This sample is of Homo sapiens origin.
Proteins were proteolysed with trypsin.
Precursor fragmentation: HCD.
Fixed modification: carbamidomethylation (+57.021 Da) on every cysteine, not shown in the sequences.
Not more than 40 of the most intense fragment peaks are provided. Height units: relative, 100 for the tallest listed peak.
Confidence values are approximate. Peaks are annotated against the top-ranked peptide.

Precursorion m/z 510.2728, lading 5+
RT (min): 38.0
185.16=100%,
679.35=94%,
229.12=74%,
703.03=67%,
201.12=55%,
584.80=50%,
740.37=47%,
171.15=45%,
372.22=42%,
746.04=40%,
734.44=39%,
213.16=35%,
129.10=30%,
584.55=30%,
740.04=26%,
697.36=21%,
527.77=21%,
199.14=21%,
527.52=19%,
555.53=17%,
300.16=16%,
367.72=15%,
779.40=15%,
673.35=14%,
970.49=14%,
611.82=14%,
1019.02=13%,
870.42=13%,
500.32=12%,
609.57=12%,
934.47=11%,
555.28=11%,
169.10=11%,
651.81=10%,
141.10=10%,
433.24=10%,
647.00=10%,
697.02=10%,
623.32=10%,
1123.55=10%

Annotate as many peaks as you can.
129.10 is y1-H2O, 141.10 is int. AP-CO, 169.10 is int. AP, 171.15 is int. VV-CO, 185.16 is a2, 199.14 is int. VV, 201.12 is int. VE-CO, 213.16 is b2, 229.12 is int. VE, 300.16 is int. VEA, 367.72 is y6^2, 372.22 is y3, 433.24 is y7^2, 500.32 is y4, 611.82 is y10^2, 623.32 is y15^3, 647.00 is y16^3, 679.35 is y17^3, 703.03 is y18^3, 734.44 is y6, 746.04 is y19^3, 870.42 is y14^2, 934.47 is y15^2

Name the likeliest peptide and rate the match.
IVVEAPAKEMEKVEEMPHKPQK, 99%

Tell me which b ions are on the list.
b2.